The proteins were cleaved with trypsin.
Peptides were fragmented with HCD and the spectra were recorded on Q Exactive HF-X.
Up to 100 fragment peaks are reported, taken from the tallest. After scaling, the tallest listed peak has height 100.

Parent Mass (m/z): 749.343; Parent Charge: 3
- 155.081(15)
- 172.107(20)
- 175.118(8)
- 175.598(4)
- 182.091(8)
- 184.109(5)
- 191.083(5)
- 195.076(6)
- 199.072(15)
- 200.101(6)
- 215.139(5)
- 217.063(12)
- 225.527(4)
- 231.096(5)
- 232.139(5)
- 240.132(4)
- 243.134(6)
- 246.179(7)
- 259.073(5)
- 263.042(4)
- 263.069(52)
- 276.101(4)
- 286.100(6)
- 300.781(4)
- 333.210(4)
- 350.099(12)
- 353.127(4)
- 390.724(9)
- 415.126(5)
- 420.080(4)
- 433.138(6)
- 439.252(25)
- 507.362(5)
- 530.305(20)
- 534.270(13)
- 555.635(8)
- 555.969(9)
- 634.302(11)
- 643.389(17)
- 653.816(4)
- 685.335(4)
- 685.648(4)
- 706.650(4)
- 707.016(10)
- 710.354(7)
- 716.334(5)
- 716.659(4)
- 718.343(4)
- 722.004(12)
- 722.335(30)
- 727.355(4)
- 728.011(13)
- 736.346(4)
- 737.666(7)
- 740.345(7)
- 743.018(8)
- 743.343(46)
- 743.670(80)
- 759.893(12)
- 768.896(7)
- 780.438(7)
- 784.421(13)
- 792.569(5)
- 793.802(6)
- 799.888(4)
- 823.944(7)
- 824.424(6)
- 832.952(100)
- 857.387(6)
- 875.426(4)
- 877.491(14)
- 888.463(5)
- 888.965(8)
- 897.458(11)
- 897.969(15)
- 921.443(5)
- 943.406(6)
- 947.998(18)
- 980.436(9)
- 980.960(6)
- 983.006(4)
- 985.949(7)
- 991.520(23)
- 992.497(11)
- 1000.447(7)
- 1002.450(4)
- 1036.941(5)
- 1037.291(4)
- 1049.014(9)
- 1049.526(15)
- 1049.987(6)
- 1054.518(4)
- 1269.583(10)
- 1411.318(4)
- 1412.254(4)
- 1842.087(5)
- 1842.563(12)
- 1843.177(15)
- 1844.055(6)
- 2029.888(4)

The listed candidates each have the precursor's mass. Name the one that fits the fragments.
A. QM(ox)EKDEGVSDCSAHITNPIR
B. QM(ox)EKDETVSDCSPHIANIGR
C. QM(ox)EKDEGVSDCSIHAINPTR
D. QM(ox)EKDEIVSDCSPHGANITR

Option B: QM(ox)EKDETVSDCSPHIANIGR. Series b and y, matched ions: 6 for A, 15 for B, 6 for C and 6 for D.

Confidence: very strong
Fragment annotation: 175.118 y1 | 232.139 y2 | 259.073 b2-NH3 | 276.101 b2 | 390.724 y7 2+ | 439.252 y8 2+ | 530.305 y5 | 534.270 y10 2+ | 643.389 y6 | 706.650 y19 3+ | 728.011 p-CH4SO 3+ | 743.343 p-H2O 3+ | 743.670 p-NH3 3+ | 780.438 y7 | 793.802 b14-NH3 2+ | 799.888 y15 2+ | 857.387 y16 2+ | 877.491 y8 | 921.443 y17 2+ | 985.949 y18 2+ | 1000.447 b9-CH4SO | 1049.526 y10-H2O | 1269.583 y12